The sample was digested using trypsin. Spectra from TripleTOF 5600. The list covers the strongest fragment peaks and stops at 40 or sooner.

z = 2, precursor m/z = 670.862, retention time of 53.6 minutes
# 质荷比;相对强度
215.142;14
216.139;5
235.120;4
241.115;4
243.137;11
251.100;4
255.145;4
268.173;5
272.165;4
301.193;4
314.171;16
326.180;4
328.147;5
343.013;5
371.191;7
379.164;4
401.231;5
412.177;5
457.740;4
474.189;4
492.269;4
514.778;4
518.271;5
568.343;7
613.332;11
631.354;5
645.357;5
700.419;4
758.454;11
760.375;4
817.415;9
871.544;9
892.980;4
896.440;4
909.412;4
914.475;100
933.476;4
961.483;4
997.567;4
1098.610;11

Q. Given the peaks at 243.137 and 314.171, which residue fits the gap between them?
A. The step is 71.034; alanine (A) has residue mass 71.037 and matches it.

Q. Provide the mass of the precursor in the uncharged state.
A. Applying (m/z − 1.00728) × 2 yields 1339.709 Da.

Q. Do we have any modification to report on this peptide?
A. No, there is none to report.

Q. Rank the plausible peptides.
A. ELALPGELTQNR
Posterior probability: 0.99
Alternatives: -

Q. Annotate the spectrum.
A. {"a2": 215.14, "b2": 243.14, "b3": 314.17, "y8(2+)": 457.74, "y4": 518.27, "y5-18": 613.33, "y5": 631.35, "y7": 817.42, "y8": 914.48, "y10": 1098.61}

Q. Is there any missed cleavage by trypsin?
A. There are none.